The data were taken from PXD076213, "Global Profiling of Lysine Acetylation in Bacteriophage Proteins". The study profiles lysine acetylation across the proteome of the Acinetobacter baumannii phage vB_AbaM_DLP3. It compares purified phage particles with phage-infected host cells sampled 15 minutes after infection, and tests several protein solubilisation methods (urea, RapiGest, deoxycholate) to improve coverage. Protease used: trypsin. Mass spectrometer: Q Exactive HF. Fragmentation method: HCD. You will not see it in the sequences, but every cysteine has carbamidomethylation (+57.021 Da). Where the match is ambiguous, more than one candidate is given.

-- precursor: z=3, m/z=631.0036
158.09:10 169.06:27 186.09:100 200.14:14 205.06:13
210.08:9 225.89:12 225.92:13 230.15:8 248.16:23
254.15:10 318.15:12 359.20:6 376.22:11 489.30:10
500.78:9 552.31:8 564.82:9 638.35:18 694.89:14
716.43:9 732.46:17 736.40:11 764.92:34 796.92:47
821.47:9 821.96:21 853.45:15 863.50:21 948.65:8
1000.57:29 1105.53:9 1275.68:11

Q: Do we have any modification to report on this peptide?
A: Yes - oxidation on M5.

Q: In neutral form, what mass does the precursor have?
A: Using (m/z − 1.00728) × 3, the mass is 1889.989 Da.

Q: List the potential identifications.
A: ANIGM(ox)IFQHFNLLQTK
Match probability: 99%

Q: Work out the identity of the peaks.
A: 158.09 a2+, 169.06 b2-NH3+, 186.09 b2+, 205.06 int(GM(ox)), 230.15 y2-H2O+, 248.16 y2+, 318.15 int(IGM(ox)), 359.20 y3-NH3+, 376.22 y3+, 489.30 y4+, 500.78 y8++, 564.82 y9++, 638.35 y10++, 694.89 y11++, 716.43 y6+, 764.92 y13-CH4SO++, 796.92 y13++, 853.45 y14++, 863.50 y7+, 1000.57 y8+, 1275.68 y10+

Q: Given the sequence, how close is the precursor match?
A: The mass error is +3.6 ppm, as the calculated m/z is 631.0013.

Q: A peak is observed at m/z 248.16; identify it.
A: At m/z 248.16: y2+, corresponding to the last 2 residues (TK), charge 1+.

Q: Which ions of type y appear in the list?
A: y2, y3, y4, y6, y7, y8, y9, y10, y11, y13 and y14.